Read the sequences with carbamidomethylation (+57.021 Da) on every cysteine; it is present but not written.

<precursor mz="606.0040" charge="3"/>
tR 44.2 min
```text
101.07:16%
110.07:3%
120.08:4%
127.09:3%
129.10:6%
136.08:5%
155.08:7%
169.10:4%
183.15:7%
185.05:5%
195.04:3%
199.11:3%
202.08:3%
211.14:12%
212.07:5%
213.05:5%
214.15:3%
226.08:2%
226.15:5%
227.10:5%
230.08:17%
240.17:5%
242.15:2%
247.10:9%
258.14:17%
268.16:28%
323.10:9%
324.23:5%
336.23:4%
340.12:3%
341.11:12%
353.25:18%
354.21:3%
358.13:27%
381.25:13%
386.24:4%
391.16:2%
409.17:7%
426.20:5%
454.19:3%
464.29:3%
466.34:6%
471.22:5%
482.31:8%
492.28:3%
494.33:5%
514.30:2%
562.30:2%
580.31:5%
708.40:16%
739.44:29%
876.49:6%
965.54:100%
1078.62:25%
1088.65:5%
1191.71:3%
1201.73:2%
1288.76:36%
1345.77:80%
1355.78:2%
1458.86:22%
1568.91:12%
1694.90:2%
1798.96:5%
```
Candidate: DNQLGPLLPEPKQKPAA
Conf.: 0.99
Theoretical neutral mass: 1814.9890 Da; Share of listed intensity explained: 82%; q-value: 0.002
Assignments: y3 +PAA 258.14, y4 +K 386.24, y5 +Q 514.30, y7 +PK 739.44, y9 +PE 965.54, y10 +L 1078.62, y11 +L 1191.71, y12 +P 1288.76, y13 +G 1345.77, y14 +L 1458.86, b2 +DN 230.08, b3 +Q 358.13, b4 +L 471.22, y15-H2O 1568.91, b2-H2O 212.07, b2-NH3 213.05, b3-H2O 340.12, b3-NH3 341.11, b4-NH3 454.19, a2 202.08, internal-GP-CO 127.09, internal-GP 155.08, internal-PA 169.10, internal-PL-CO 183.15, internal-PE-CO 199.11, internal-PL 211.14, internal-QL-CO 214.15, internal-PK 226.15, internal-PE 227.10, internal-QL 242.15, internal-LGP 268.16, internal-PLL 324.23, internal-PKQ 354.21, internal-LGPL 381.25, internal-PKQK 482.31, internal-PEPKQ 580.31, internal-PEPKQK 708.40, immonium Q 101.07

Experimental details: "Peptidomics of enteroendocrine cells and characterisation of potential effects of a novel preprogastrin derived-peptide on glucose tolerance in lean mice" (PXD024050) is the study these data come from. The specimen is from Mus musculus. The workflow contained no protease digestion step. Spectra from Q Exactive.